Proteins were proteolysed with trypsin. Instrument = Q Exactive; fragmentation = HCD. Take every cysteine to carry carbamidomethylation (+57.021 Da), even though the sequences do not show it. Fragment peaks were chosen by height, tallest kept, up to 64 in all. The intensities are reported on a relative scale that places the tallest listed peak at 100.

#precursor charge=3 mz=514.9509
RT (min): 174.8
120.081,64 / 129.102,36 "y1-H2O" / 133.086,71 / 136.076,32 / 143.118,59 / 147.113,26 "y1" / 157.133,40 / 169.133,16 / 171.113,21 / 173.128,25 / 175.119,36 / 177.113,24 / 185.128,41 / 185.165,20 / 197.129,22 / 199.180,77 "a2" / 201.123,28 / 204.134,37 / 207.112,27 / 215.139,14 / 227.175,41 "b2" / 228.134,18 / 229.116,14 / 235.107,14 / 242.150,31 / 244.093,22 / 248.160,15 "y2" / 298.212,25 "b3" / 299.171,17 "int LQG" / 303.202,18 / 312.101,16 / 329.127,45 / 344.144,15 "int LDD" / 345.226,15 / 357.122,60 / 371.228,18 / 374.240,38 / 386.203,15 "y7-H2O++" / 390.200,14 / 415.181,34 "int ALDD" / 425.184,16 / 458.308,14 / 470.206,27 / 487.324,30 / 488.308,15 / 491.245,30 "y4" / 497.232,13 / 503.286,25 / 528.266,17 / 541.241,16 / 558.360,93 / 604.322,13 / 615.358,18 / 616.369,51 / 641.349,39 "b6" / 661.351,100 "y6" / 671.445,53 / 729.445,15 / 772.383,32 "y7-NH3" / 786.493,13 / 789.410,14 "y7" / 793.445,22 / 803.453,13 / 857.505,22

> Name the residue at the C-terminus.
Lysine (K)

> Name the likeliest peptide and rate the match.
{"LIALDDLQGLDQTK": "99%"}

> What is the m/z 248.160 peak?
The ion at m/z 248.160 is y2, corresponding to the last 2 residues (TK), charge 1+.

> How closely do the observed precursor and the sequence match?
The m/z calculates to 514.9506, so the error is +0.5 ppm.